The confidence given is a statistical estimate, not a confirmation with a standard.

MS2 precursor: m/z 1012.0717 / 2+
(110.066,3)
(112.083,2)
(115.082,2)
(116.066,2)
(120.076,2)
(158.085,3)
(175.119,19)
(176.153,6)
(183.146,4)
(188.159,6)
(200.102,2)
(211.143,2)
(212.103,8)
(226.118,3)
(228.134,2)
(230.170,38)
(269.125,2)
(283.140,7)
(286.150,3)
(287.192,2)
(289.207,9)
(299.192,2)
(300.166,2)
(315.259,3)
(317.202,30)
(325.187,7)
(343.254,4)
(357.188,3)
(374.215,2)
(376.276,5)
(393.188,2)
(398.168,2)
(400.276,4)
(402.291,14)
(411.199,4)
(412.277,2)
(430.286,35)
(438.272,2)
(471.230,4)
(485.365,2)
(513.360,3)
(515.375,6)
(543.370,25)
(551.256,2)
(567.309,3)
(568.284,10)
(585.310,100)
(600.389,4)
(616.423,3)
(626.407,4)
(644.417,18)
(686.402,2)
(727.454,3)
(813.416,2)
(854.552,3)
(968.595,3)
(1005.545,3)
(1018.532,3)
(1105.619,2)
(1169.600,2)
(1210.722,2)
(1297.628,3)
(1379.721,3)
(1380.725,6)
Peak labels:
m/z 175.119: y1+
m/z 200.102: AQ internal
m/z 211.143: PL internal
m/z 212.103: PN internal
m/z 228.134: LN internal
m/z 230.170: tag ion
m/z 283.140: PNA internal
m/z 286.150: y2-NH3+
m/z 289.207: a1+
m/z 317.202: b1+
m/z 325.187: PLN internal
m/z 357.188: y3-NH3+
m/z 374.215: y3+
m/z 398.168: DPNA internal
m/z 402.291: a2+
m/z 411.199: PNAQ internal
m/z 412.277: b2-H2O+
m/z 430.286: b2+
m/z 438.272: PLNL internal
m/z 471.230: y4-NH3+
m/z 515.375: a3+
m/z 543.370: b3+
m/z 567.309: PLNLE internal
m/z 568.284: y5-NH3+
m/z 585.310: y5+
m/z 616.423: a4+
m/z 626.407: b4-H2O+
m/z 644.417: b4+
m/z 813.416: y7+
m/z 854.552: b6+
m/z 968.595: b7+
m/z 1169.600: y10+
m/z 1210.722: b9+
m/z 1379.721: y12+
Shortlist:
  [TMT6plex]-SLLTPLNLEIDPNAQR (confident)
Mods: a TMT 6/10/11-plex tag on the N-terminus
Calculated mass: 2022.1312 Da
Explained intensity: 81%
Backbone bonds with an ion: 10 of 15
From protein: Keratin, type II cuticular Hb4 (KRT84, Q9NSB2)
Measured neutral mass: 2022.129 Da

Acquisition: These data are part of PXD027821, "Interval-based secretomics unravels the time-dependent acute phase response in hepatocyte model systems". In terms of species, the sample is from Homo sapiens. The sample: material: secretome (cell culture supernatant). The protein sample was treated with trypsin for digestion. Tandem mass spectra were obtained on Q Exactive.